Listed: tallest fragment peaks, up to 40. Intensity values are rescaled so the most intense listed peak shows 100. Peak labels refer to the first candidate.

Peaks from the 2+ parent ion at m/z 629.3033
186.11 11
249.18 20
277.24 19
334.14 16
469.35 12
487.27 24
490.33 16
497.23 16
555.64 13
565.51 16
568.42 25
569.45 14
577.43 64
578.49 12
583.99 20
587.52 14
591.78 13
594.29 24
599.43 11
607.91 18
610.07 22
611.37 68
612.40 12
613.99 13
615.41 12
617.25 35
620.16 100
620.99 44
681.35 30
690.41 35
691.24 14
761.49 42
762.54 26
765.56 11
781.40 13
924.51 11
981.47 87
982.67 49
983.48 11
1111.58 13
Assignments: [(249.18, "a2"), (277.24, "b2"), (334.14, "b3"), (469.35, "a4"), (490.33, "y4"), (497.23, "b4"), (568.42, "b5"), (577.43, "y5"), (578.49, "y5 isotope"), (620.16, "precursor-H2O++"), (681.35, "b6"), (690.41, "y6"), (691.24, "y6 isotope"), (761.49, "y7"), (762.54, "y7 isotope"), (924.51, "y8"), (981.47, "y9"), (982.67, "y9 isotope"), (1111.58, "b10")]
Sequence: FEGYAISDVEK (almost certain, 99%)
Formula: C57H84N12O20; Backbone bonds with an ion: 7 of 10; Protein: Uncharacterized protein (SAMN02745229_03674, A0A1M6E648); Location: 280-290; Observed mass: 1256.592 Da; Order not shown by the fragments: F1-E2, D8-E10

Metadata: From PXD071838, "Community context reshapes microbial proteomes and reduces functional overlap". Peptides were produced with trypsin as the protease. MS/MS fragmentation: CID. Low-resolution MS/MS; allow 0.5 m/z on fragment masses.